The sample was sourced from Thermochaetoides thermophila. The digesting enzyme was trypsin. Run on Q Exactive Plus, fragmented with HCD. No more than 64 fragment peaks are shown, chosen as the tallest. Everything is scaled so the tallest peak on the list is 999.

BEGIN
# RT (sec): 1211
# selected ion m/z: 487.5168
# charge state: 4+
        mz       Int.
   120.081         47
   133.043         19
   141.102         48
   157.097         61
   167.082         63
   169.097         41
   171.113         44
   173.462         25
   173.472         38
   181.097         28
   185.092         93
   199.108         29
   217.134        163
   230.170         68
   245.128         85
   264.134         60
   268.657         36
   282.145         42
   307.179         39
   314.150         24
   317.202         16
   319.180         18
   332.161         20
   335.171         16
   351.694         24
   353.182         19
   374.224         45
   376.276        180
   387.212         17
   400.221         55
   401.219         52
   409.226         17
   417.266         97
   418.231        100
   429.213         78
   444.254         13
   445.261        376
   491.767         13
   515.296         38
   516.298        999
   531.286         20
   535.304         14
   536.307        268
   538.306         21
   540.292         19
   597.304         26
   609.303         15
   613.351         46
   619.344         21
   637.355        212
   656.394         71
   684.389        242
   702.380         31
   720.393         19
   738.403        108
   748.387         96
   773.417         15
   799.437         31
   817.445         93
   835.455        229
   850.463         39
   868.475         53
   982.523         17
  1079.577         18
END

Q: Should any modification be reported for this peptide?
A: Yes. Modification list: a TMT 6/10/11-plex tag on the N-terminus, carbamidomethylation on C14 and a TMT 6/10/11-plex tag on K15.

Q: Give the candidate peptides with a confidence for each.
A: [TMT6plex]-SGAAPAPSPFPTTC[Carbamidomethyl]K[TMT6plex] - 99%

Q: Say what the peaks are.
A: immonium F (120.08), immonium C(cam) (133.04), AP-CO internal (141.10), PS-CO internal (157.10), PS-H2O internal (167.08), AP internal (169.10), PT-CO internal (171.11), PT-H2O internal (181.10), PS internal (185.09), PT internal (199.11), PF-CO internal (217.13), intact tag (230.17), PF internal (245.13), PSP-H2O internal (264.13), y2++ (268.66), PSP internal (282.15), SPF-H2O internal (314.15), b1 (317.20), y3++ (319.18), SPF internal (332.16), PAPS internal (353.18), b2 (374.22), y1 (376.28), y5-H2O++ (409.23), a3 (417.27), y5++ (418.23), PSPF internal (429.21), b3 (445.26), y6++ (491.77), b4 (516.30), y7-H2O++ (531.29), y2 (536.31), y7++ (540.29), PAPSPF internal (597.30), b5 (613.35), y3-H2O (619.34), y3 (637.36), a6 (656.39), b6 (684.39), y4-H2O (720.39), y4 (738.40), y5-H2O (817.45), y5 (835.46), b8-H2O (850.46), b8 (868.48), y6 (982.52), y7 (1079.58)

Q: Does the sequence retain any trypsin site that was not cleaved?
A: None present.